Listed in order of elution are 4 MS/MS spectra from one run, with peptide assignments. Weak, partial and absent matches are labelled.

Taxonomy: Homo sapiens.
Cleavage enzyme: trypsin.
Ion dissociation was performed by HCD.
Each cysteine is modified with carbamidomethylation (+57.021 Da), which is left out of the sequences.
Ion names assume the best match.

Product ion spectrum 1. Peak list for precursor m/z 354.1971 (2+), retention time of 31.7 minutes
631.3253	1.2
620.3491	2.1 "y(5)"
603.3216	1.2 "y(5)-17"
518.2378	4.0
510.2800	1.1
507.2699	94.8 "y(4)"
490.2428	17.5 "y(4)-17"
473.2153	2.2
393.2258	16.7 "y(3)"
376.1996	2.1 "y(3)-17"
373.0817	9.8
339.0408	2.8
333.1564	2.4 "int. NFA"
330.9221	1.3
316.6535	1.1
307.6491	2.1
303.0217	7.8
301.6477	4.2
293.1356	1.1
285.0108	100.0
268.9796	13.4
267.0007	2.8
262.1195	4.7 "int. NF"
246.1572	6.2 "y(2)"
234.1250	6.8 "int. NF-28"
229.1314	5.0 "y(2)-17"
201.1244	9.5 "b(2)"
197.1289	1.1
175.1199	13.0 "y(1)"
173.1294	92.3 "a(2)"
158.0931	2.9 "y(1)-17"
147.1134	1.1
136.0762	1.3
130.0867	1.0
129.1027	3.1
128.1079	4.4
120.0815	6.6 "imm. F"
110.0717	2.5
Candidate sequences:
* SLNFAR 99%

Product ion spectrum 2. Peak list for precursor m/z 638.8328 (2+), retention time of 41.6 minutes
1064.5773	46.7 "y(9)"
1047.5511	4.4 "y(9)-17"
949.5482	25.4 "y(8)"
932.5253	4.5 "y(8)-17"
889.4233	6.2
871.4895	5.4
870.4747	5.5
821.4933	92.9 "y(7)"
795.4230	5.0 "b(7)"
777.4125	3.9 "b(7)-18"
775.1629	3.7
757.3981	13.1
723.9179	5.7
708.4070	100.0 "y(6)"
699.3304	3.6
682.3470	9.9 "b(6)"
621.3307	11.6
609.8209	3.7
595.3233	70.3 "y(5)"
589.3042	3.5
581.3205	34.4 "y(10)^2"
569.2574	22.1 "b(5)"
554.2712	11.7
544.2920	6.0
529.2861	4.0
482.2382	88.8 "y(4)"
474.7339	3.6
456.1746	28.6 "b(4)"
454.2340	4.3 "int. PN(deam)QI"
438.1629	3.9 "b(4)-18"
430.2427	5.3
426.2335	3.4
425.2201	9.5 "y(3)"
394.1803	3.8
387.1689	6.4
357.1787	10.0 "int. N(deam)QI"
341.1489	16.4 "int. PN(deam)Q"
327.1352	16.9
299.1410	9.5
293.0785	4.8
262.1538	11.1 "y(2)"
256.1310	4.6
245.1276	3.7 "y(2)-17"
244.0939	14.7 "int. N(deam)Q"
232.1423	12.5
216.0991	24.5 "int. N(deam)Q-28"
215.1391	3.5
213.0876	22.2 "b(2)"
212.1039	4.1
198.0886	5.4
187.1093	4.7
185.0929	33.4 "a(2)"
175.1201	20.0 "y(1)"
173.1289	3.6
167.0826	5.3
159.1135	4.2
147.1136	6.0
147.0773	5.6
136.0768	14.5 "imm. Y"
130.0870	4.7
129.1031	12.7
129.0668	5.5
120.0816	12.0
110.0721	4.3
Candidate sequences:
* DPN(deam)QILIGYSR 80%
* DPNQ(deam)ILIGYSR 15%

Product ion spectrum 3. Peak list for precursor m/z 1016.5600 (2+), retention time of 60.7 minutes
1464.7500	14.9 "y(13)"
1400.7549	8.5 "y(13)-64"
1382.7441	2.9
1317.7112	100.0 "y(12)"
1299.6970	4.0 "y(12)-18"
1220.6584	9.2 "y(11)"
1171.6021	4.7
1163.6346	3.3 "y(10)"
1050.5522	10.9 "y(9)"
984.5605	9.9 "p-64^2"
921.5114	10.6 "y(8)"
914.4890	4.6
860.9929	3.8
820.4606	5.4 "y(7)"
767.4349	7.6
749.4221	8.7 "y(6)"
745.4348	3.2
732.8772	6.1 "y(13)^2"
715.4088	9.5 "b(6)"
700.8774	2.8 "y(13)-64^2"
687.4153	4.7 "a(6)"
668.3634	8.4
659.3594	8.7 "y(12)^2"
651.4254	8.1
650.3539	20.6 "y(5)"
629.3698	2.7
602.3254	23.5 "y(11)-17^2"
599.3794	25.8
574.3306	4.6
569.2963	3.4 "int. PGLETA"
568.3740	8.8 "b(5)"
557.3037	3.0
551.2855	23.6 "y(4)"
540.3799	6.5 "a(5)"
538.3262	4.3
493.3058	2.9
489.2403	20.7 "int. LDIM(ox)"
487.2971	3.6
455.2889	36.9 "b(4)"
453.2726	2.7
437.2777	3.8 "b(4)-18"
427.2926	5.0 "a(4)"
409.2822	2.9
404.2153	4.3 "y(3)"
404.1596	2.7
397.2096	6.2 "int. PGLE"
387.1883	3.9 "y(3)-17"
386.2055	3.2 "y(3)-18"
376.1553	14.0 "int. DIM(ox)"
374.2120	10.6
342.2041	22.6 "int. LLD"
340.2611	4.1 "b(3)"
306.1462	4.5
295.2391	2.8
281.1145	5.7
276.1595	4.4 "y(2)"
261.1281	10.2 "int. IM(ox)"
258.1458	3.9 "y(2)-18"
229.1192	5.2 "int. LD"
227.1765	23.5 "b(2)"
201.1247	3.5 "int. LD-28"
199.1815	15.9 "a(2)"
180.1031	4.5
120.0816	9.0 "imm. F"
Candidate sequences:
* LLLDIM(ox)PGLETAVVFQEK 99%

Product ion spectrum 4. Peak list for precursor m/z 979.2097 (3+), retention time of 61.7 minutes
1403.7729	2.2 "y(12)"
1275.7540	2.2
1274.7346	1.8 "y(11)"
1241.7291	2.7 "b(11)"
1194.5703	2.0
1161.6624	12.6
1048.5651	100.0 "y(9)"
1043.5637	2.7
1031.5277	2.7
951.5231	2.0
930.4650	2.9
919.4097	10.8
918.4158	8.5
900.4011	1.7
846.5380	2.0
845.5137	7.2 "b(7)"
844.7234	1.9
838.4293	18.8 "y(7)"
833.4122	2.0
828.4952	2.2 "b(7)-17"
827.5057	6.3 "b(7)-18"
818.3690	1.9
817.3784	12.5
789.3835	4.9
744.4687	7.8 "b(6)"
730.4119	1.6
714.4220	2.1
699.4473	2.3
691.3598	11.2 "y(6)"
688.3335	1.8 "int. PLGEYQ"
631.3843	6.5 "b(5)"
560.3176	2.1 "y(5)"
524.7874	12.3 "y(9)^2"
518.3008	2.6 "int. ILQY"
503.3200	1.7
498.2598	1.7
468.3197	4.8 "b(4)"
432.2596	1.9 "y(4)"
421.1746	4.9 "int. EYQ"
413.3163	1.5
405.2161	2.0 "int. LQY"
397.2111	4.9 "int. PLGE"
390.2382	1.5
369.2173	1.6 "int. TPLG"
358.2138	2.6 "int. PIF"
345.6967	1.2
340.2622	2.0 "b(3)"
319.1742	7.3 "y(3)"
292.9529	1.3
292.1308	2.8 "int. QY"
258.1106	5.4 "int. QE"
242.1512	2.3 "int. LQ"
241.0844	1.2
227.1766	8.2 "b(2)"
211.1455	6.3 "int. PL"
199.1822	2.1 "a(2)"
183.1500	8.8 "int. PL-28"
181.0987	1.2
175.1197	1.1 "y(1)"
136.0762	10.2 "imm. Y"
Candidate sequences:
* LILQYLTPLGEYQELLPIFMQLGSR 99%